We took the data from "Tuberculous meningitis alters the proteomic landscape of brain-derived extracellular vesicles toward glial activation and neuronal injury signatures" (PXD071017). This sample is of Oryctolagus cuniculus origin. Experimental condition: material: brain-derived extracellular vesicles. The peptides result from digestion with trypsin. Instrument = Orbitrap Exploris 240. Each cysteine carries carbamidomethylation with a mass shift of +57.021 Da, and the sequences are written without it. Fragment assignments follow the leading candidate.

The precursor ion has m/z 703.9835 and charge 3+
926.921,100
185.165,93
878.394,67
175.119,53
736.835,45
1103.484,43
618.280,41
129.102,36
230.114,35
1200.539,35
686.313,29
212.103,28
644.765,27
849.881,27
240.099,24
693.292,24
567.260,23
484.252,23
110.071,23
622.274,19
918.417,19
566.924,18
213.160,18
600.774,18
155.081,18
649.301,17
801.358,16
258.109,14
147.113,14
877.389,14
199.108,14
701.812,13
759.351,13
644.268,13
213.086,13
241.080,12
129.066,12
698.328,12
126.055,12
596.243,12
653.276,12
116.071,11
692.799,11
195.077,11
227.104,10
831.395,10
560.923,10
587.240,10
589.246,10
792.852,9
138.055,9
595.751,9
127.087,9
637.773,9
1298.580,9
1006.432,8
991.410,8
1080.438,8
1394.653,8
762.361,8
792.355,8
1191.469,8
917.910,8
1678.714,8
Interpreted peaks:
926.921: y16(2+)
878.394: y15(2+)
175.119: y1
736.835: y12(2+)
618.280: y16(3+)
230.114: a2
686.313: y11(2+)
849.881: y14(2+)
240.099: b2-H2O
484.252: y4
801.358: y13(2+)
258.109: b2
241.080: b2-NH3
792.852: y13-H2O(2+) iso1
792.355: y13-H2O(2+)
917.910: y16-H2O(2+)
Potential peptides:
1. QEPGPETQSEEEERPPDR (confident, 99%)
Chemical formula: C85H132N26O37; Theoretical neutral mass: 2108.9247 Da; Intensity explained: 39%; Backbone bonds with an ion: 8 of 17; From protein: Chloride intracellular channel protein 6 (CLIC6, Q9N2G5); Protein positions: 330-347; Species: Oryctolagus cuniculus; Observed mass: 2108.929 Da; Residues the ladder does not order: Q1-E2, Q8-R14, P15-D17
Probable second peptide in the scan: VIQWCTHHKDDPPPPEDDENKEK (4+), giving y1 147.113, b2 213.160, y6 762.361, y7 877.389, y8 1006.432, y9 1103.484, y10 1200.539, y12 1394.653